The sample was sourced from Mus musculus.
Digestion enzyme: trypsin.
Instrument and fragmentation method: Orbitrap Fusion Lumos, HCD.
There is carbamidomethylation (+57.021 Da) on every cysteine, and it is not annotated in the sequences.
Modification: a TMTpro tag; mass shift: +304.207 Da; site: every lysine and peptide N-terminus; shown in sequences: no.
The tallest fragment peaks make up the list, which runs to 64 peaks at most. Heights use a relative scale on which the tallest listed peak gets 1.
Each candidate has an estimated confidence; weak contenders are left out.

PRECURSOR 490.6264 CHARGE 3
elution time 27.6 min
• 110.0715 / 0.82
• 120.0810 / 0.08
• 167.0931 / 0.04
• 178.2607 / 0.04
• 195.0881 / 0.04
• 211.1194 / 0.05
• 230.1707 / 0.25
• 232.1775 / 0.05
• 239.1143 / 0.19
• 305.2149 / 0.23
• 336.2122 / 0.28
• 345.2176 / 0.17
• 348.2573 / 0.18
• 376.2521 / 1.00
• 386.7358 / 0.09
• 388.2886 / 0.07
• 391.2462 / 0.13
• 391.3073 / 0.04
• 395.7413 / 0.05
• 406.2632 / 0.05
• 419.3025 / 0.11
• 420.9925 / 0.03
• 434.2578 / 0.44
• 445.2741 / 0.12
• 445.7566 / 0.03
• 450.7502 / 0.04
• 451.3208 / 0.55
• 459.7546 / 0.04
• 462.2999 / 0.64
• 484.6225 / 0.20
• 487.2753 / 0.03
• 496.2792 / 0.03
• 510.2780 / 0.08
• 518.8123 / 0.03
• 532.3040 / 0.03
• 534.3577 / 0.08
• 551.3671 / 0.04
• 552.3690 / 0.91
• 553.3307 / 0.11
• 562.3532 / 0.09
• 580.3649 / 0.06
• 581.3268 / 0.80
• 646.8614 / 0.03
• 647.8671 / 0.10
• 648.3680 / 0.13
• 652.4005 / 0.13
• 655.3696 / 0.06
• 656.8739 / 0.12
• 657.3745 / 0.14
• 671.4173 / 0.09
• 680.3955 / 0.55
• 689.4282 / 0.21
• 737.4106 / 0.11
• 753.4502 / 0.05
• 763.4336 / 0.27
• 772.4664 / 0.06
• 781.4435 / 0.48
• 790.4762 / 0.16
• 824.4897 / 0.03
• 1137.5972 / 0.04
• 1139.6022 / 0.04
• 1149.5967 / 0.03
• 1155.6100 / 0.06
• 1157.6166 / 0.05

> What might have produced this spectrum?
EFVTHTK (0.99)

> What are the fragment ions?
imm H (110.07); imm F (120.08); internal-TH-CO (211.12); internal-TH (239.11); tag ion (305.21); y3-H2O 2+ (336.21); y3 2+ (345.22); y4-H2O 2+ (386.74); y4 2+ (395.74); a1 (406.26); b1 (434.26); y5 2+ (445.27); b5-H2O 2+ (450.75); y1 (451.32); b5 2+ (459.75); p-H2O 3+ (484.62); b6 2+ (510.28); y6 2+ (518.81); y2-H2O (534.36); y2 (552.37); a2 (553.33); b2 (581.33); a3 (652.40); y3-H2O (671.42); b3 (680.40); y3 (689.43); a4 (753.45); b4-H2O (763.43); y4-H2O (772.47); b4 (781.44); y4 (790.48)